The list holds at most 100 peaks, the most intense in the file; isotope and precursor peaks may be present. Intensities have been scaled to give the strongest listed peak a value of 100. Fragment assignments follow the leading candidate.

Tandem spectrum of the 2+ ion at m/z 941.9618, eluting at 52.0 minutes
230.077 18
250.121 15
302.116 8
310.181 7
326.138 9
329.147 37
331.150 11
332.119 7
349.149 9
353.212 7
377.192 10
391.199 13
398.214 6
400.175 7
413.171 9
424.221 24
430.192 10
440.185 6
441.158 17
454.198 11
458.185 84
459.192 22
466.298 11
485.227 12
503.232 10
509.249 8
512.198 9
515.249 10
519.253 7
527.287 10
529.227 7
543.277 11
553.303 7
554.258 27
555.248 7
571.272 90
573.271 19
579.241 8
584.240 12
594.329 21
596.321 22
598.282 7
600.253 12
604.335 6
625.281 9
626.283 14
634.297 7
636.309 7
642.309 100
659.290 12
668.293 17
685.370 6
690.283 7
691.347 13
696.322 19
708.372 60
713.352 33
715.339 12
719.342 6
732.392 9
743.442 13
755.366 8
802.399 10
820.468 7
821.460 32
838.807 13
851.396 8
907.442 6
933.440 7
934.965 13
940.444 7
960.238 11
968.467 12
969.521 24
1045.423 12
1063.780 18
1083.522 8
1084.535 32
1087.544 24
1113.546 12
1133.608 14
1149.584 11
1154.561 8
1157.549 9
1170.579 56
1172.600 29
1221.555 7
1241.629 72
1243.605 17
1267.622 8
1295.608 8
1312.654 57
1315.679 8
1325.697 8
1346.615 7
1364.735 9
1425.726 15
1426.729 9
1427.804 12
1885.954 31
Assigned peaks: 310.181 = y2, 424.221 = y3, 594.329 = y5, 708.372 = y6, 821.460 = y7, 1170.579 = y10, 1241.629 = y11, 1312.654 = y12, 1425.726 = y13, 230.077 = b2, 329.147 = b3, 458.185 = b4, 571.272 = b5, 642.309 = b6, 713.352 = b7, 1346.615 = b13, 691.347 = y6-NH3, 1295.608 = y12-NH3, 440.185 = b4-H2O, 441.158 = b4-NH3, 554.258 = b5-NH3, 625.281 = b6-NH3, 696.322 = b7-NH3, 1157.549 = b11-H2O, 430.192 = a4, 543.277 = a5, 933.440 = p-NH3^2, 391.199 = int(LNY), 459.192 = b4 isotope, 1426.729 = y13 isotope
Sequences that fit:
#1 DNVEIAASDFLNGLNYK	99%
Modified residues: none
Formula: C83H127N21O29
Monoisotopic mass: 1881.9109 Da
Organism: Flavobacterium johnsoniae
Order taken from the database: D1-N2, S8-F10, Y16-K17

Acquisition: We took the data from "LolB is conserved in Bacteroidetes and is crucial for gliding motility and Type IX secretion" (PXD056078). The sample originates from Flavobacterium johnsoniae. Proteins were cut into peptides with trypsin. Instrument used: timsTOF Pro.